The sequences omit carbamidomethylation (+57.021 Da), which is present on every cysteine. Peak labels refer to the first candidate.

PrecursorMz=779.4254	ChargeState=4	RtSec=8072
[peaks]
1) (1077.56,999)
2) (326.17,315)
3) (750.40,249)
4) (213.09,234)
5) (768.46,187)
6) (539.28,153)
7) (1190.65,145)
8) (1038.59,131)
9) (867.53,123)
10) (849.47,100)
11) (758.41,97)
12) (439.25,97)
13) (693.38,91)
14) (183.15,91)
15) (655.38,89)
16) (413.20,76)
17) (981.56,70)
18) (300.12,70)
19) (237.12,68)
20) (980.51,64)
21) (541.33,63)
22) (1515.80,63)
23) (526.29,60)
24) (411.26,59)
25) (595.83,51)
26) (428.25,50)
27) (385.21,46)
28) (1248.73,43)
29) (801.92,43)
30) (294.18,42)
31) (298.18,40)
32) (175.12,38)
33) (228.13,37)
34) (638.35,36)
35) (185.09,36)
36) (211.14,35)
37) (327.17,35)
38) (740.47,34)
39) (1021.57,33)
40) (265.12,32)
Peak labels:
y(1) 175.12
y(6) 693.38
y(7) 750.40
y(8) 849.47
y(9) 980.51
y(10) 1077.56
y(10)++ 539.28
y(11) 1190.65
y(11)++ 595.83
y(14) 1515.80
y(14)++ 758.41
y(15)++ 801.92
b(4) 428.25
b(5) 541.33
b(6) 655.38
b(7) 768.46
b(8) 867.53
b(9) 981.56
b(10) 1038.59
b(12) 1248.73
b(6)-NH3 638.35
b(10)-NH3 1021.57
a(7) 740.47
internal PI-CO 183.15
internal SP 185.09
internal PI 211.14
internal PD 213.09
internal IN 228.13
internal TY-CO 237.12
internal TY 265.12
internal SPD 300.12
internal PDI 326.17
internal SPDI 413.20
internal PDIL 439.25
Top hit: KADIINIVNGPITYSPDILPMVGPHQGVR
P(correct): 0.99
Mods: none; Theoretical neutral mass: 3113.6696 Da; Mass error: +0.9 ppm; Matched intensity: 93%; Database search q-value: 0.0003; Organism: Rattus norvegicus; Observed mass: 3113.672 Da

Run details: Biological source: Rattus norvegicus. Proteins were proteolysed with trypsin. These are HCD spectra acquired on Q Exactive.